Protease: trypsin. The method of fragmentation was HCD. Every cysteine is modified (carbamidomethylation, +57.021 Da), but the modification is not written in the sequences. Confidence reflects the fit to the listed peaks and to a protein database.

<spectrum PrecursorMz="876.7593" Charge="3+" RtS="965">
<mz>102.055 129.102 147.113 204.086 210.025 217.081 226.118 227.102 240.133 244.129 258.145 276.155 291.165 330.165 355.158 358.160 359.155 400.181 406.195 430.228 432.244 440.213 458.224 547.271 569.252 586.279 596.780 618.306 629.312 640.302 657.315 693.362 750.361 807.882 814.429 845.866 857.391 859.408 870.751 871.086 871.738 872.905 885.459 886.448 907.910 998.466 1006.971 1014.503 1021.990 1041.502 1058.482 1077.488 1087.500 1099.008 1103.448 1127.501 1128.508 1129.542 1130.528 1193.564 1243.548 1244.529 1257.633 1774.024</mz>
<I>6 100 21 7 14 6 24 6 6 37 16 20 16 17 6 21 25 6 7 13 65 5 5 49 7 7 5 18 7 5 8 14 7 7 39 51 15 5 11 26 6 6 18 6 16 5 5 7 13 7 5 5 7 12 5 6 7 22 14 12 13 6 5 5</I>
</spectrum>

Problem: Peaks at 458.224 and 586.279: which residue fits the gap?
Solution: With a residue mass of 128.059, glutamine (Q) matches the gap of 128.055.

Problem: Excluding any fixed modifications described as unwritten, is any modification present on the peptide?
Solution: Modified: yes (deamidation on N12).

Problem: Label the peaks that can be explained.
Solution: 102.055 is imm(E), 129.102 is y1-H2O, 147.113 is y1, 226.118 is b2-H2O, 227.102 is b2-NH3, 244.129 is b2, 258.145 is y2-H2O, 276.155 is y2, 359.155 is b3, 400.181 is internal-QAAE, 430.228 is a4, 432.244 is y4, 440.213 is b4-H2O, 458.224 is b4, 547.271 is y5, 569.252 is b5-NH3, 586.279 is b5, 618.306 is y6, 629.312 is y12^2, 640.302 is b6-NH3, 657.315 is b6, 693.362 is y13^2, 750.361 is b14^2, 807.882 is b15^2, 814.429 is y8, 857.391 is b8, 870.751 is precursor-H2O^3, 871.086 is precursor-NH3^3, 885.459 is y9, 886.448 is y17^2, 907.910 is b17^2, 1014.503 is y10, 1021.990 is y20^2, 1041.502 is b20^2, 1099.008 is b21^2, 1128.508 is b11, 1129.542 is y11, 1243.548 is b12, 1257.633 is y12

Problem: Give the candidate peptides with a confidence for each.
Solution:
* KDDVQAAEAEAN[Deamidated]KKDEAPVADGVEK [secure]

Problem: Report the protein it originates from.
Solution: Neuromodulin (GAP43, P17677), residues 56 to 80.

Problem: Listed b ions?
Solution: b2, b3, b4, b5, b6, b8, b11, b12, b14, b15, b17, b20 and b21.